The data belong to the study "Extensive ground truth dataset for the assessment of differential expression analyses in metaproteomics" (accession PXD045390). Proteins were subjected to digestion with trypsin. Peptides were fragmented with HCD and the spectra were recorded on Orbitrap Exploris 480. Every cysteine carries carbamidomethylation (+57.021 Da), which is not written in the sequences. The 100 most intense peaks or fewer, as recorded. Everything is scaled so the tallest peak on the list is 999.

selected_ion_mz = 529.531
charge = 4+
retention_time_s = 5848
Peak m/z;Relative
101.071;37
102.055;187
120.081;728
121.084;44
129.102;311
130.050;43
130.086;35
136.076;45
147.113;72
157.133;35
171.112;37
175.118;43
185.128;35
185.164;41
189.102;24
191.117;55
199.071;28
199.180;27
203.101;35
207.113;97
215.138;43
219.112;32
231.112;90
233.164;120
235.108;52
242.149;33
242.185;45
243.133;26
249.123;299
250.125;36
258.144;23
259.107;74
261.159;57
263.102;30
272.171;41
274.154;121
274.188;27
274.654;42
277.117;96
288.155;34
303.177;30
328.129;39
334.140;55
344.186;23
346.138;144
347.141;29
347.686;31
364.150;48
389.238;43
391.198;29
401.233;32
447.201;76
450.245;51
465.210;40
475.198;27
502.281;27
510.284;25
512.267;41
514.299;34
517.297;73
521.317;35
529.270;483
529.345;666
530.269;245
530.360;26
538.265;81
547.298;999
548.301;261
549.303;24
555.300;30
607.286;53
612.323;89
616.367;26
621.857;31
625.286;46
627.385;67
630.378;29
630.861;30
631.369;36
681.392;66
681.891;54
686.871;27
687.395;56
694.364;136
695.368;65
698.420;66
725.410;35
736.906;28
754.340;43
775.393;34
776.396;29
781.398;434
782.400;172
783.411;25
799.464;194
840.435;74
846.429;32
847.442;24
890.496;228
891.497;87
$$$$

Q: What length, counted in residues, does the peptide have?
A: Residue count: 17.

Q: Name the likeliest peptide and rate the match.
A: KFDFSETELKPYLQLEK
Assignment confidence: very high
Competing matches: none close

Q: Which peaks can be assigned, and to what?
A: immonium Q 101.071 | immonium E 102.055 | immonium F 120.081 | immonium F+i 121.084 | y1-18 129.102 | y1-17 130.086 | immonium Y 136.076 | y1 147.113 | y2-18 258.144 | y3 389.238 | b3 391.198 | y4 517.297 | b4 538.265 | b5-18 607.286 | y10-18^2 621.857 | y5 630.378 | y10^2 630.861 | y11^2 681.392 | y11^2+i 681.891 | y12-18^2 736.906 | b6 754.340 | y7 890.496 | y7+i 891.497
Probably mixed in: EFSFPFRQ, charge 2, m/z 529.26; its peaks: b2 277.117 | y2 303.177 | b3 364.150 | y3 450.245 | y4 547.298 | y5 694.364 | y6 781.398